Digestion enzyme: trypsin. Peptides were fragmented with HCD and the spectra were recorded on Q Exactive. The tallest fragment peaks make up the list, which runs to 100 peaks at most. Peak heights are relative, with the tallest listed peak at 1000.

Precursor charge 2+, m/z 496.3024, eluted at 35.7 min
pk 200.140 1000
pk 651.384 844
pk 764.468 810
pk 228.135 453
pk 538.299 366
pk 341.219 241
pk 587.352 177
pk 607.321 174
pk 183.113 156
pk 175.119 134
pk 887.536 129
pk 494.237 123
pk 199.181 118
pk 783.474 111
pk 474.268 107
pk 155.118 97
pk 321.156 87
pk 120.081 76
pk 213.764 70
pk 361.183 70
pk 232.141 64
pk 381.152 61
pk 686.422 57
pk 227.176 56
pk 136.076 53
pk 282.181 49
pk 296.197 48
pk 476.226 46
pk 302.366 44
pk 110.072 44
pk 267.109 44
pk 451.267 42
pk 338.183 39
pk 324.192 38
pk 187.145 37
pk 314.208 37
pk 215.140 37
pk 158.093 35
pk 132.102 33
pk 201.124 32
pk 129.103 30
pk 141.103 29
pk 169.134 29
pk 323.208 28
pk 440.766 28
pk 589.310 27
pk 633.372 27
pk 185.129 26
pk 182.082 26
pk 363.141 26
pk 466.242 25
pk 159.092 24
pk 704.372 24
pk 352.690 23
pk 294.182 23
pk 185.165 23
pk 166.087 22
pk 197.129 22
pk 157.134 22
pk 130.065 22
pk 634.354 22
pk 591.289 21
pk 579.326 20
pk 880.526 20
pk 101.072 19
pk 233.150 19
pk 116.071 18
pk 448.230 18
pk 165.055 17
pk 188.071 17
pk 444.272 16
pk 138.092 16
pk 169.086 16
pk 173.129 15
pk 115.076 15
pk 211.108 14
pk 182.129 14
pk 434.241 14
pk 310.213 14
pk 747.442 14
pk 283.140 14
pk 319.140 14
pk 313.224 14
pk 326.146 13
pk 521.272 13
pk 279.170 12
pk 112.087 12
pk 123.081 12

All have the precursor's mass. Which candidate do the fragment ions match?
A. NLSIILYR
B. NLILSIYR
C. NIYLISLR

Choice B (NLILSIYR).

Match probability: 99%
Labelled peaks:
112.09 → imm R-NH3
136.08 → imm Y
158.09 → y1-NH3
173.13 → internal LS-CO
175.12 → y1
183.11 → internal LS-H2O
199.18 → internal LI-CO
200.14 → a2
201.12 → internal LS
211.11 → b2-NH3
227.18 → internal LI
228.14 → b2
296.20 → internal ILS-H2O
313.22 → a3
314.21 → internal ILS
321.16 → y2-NH3
323.21 → b3-H2O
324.19 → b3-NH3
338.18 → y2
341.22 → b3
434.24 → y3-NH3
451.27 → y3
521.27 → y4-NH3
538.30 → y4
633.37 → y5-H2O
634.35 → y5-NH3
651.38 → y5
747.44 → y6-NH3
764.47 → y6